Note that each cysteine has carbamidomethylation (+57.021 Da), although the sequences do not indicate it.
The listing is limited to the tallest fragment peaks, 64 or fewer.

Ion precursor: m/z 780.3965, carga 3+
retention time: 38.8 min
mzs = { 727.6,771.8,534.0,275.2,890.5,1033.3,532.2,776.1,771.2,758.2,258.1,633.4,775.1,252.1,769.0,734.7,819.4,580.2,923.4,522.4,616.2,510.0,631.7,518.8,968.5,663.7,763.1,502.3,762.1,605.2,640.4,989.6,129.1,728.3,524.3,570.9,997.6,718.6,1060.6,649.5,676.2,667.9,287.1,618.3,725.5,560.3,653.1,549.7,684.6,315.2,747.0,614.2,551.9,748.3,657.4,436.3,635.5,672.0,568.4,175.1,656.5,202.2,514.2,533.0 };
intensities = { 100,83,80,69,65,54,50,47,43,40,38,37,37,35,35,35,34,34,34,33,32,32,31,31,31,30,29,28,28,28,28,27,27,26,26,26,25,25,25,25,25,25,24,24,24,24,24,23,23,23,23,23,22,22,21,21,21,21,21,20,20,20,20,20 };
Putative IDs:
- HHAAYTNKLNEAVAADTSLQGK: 99%
Modifications: none
Precursor mass error: +0.5 ppm
Measured neutral mass: 2338.168 Da
Residues the ladder does not order: A4-Y5, T6-K8, N10-E11, S18-K22
Peaks accounted for: 129.1: y1-H2O or b2-H2O 2+; 275.2: b2; 315.2: y3-NH3; 514.2: y5-H2O; 518.8: b9 2+; 532.2: y5; 533.0: y5 isotope; 580.2: b5; 633.4: y6; 640.4: b11 2+; 676.2: b12 2+; 725.5: b13 2+; 748.3: y7; 819.4: y8; 890.5: y9; 923.4: b8; 989.6: y10; 997.6: y19 2+; 1033.3: y20 2+; 1060.6: y11

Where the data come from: The study covers Rhizobium sp. Leaf68 and Sphingomonas sp. Leaf257. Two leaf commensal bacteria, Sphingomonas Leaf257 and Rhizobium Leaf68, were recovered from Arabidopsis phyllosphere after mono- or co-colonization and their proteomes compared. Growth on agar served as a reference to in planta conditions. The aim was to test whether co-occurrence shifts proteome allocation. Proteolysis: trypsin. Instrument = Orbitrap Fusion; fragmentation = HCD. Expect fragment mass errors of up to 0.5 m/z.